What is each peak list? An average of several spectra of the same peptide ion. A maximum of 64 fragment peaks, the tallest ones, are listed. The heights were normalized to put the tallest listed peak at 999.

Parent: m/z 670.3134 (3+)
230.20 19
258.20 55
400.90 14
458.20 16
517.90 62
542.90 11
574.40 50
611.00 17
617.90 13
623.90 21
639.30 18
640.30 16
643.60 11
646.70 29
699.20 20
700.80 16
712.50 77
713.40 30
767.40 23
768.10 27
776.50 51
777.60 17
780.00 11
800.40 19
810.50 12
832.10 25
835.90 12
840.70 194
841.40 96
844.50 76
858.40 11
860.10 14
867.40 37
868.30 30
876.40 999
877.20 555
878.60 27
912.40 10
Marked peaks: 574.40 y9^2; 712.50 y11^2; 776.50 y12^2; 840.70 y13^2; 876.40 y14^2; 699.20 b6; 767.40 y12-H2O^2; 832.10 y13-H2O^2; 867.40 y14-H2O^2; 844.50 b7-H2O
Best candidate: AWAEQLYLSM[+15.9949]C[+57.0215]HEVQK
Match confidence: secure, 99%
Chemical formula: C88H133N23O27S2
Protein match: Biosynthetic arginine decarboxylase (speA, P21170)
Order taken from the database: A1-W2, L8-K16

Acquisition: The sample is from Escherichia coli. Fragment ions were generated by CID. Low-resolution MS/MS; allow 0.5 m/z on fragment masses.